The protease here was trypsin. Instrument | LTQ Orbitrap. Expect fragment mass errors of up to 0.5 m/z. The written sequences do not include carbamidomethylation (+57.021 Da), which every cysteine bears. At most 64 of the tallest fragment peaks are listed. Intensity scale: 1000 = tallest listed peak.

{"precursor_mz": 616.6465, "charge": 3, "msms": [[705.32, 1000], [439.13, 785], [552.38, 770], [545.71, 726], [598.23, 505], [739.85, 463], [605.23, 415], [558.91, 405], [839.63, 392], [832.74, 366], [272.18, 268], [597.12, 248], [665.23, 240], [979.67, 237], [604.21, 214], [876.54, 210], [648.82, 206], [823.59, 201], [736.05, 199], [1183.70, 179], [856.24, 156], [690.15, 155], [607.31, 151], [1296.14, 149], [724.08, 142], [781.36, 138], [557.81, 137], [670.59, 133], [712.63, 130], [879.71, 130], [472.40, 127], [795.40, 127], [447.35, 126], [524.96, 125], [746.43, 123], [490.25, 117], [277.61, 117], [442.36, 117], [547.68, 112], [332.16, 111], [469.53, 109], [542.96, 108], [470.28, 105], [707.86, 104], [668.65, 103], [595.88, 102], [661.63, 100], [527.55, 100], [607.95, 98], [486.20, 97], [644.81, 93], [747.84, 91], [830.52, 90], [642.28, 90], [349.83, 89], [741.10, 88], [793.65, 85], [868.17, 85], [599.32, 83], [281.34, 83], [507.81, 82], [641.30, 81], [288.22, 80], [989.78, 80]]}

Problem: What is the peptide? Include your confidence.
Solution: AVDAIGAGVADTAALLS(ph)PR
Estimated probability: 99%

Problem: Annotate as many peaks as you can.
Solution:
705.32	b16^2
439.13	y3
552.38	y4
598.23	b7
739.85	b17-H3PO4^2
839.63	y17^2
272.18	y2
597.12	y11^2
665.23	y5
648.82	b15^2
1183.70	b14
690.15	y14^2
746.43	y15^2
547.68	y10^2 or b13-H2O^2
470.28	b5
661.63	y13^2
599.32	b7 13C